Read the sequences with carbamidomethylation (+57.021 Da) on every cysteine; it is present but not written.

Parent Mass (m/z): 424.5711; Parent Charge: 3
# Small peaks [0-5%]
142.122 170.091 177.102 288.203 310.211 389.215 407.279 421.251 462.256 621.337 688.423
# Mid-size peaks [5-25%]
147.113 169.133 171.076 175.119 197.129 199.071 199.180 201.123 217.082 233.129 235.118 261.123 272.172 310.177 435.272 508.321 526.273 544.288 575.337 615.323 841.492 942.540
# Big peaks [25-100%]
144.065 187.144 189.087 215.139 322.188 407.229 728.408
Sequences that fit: {"DTLTILAHPYK": "firm, 99%"}
Bonds covered: 7 of 10
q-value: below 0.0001
Observed mass: 1270.691 Da
Peak labels: 147.113 (y1), 187.144 (int. TL-28), 189.087 (a2), 197.129 (int. TL-18), 199.071 (b2-18), 215.139 (int. TL), 217.082 (b2), 233.129 (int. PY-28), 235.118 (int. HP), 261.123 (int. PY), 310.177 (y2), 322.188 (int. LAH), 389.215 (y3-18), 407.229 (y3), 421.251 (y7^2+), 435.272 (int. ILAH), 526.273 (y4-18), 615.323 (y5), 841.492 (y7), 942.540 (y8)

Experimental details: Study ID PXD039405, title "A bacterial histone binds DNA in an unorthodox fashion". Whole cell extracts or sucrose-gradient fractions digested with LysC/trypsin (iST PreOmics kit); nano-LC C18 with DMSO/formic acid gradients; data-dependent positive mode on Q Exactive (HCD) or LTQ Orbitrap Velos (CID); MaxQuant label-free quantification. The sample: organism: Bdellovibrio bacteriovorus; material: cells; extract: whole cell extract; method: Q Exactive, HCD, 120 min gradient. Protein digestion was performed with trypsin. The peptide ions were fragmented by HCD.